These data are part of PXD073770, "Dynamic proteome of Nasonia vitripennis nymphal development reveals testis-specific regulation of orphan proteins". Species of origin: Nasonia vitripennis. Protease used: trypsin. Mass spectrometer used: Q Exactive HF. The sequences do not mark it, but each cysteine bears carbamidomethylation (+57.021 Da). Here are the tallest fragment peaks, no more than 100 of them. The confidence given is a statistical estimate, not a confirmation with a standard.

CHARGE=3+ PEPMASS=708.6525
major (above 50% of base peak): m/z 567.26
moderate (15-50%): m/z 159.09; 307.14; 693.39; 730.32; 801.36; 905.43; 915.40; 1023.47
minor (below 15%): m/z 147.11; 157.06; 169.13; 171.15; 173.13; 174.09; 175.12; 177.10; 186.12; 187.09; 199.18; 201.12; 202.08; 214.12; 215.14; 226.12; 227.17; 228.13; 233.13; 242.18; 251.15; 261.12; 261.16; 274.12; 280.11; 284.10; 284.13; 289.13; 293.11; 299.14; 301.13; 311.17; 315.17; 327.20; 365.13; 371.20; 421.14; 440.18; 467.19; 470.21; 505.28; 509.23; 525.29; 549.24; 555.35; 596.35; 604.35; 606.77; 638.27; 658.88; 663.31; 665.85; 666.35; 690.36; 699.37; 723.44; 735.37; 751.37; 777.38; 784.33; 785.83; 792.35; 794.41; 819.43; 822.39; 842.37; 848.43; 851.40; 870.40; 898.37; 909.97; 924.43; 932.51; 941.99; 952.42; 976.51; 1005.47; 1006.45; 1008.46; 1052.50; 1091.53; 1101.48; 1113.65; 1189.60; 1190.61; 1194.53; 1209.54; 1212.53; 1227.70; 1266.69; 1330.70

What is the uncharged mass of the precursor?
M = (m/z − 1.00728) × 3 = 2122.936 Da.

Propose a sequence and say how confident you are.
NSLEIHEEAWNAYPYCK
Confidence: firm, 99%

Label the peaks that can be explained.
- 147.11: y1
- 159.09: imm(W)
- 173.13: internal SL-CO
- 174.09: a2
- 201.12: internal SL
- 202.08: b2
- 233.13: internal YP-CO
- 251.15: internal IH
- 261.12: internal YP
- 284.13: y4^2+
- 289.13: y2-H2O
- 301.13: internal WN
- 307.14: y2
- 315.17: b3
- 467.19: internal HEEA
- 470.21: y3
- 509.23: internal EIHE
- 549.24: y4-H2O
- 567.26: y4
- 730.32: y5
- 784.33: y12^2+
- 801.36: y6
- 898.37: y7-NH3
- 915.40: y7
- 1006.45: b9-NH3
- 1023.47: b9
- 1101.48: y8
- 1209.54: b10
Likely also present: GFCFLEYESHK [z=2] - b3 365.13, y3 371.20, y5 663.31, y6 792.35, y7 905.43, y8 1052.50, y9 1212.53